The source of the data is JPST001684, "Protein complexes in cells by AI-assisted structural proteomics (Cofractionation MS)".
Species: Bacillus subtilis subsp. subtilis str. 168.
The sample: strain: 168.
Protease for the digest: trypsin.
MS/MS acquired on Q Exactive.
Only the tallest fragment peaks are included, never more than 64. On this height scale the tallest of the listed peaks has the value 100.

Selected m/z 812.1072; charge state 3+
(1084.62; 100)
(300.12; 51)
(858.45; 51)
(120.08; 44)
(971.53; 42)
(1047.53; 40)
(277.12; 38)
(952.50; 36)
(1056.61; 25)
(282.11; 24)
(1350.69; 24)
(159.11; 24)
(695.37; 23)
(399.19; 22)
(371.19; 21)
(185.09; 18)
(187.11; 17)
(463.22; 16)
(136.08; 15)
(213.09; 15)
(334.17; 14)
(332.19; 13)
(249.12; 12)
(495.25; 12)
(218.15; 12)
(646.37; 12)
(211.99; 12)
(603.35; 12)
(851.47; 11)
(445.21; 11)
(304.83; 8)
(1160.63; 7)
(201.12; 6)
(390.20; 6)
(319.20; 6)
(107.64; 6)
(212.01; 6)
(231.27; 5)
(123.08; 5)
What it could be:
1. RIQFTPDLLPSDVTGVSIYNAK, probability 90%
Calculated mass: 2433.2904 Da; Error: +3.9 ppm; Bonds covered: 10 of 21; Protein match: Uncharacterized protein YeaC (yeaC, P94474); Residues: 69-90; Organism: Bacillus subtilis; Residues the ladder does not order: R1-T5, P6-D7, P10-V13, G15-V16, S17-I18, A21-K22
Fragment assignments:
  120.08 imm. F
  136.08 imm. Y
  159.11 internal VS-CO
  185.09 internal PS
  187.11 internal VS
  201.12 y2-NH3
  213.09 internal PD
  218.15 y2
  249.12 internal FT
  282.11 internal PSD-H2O
  300.12 internal PSD
  332.19 y3
  399.19 internal PSDV
  495.25 y4
  646.37 b5
  695.37 y6
  851.47 y8
  858.45 b7
  952.50 y9
  971.53 b8
  1056.61 a9
  1084.62 b9
  1350.69 y13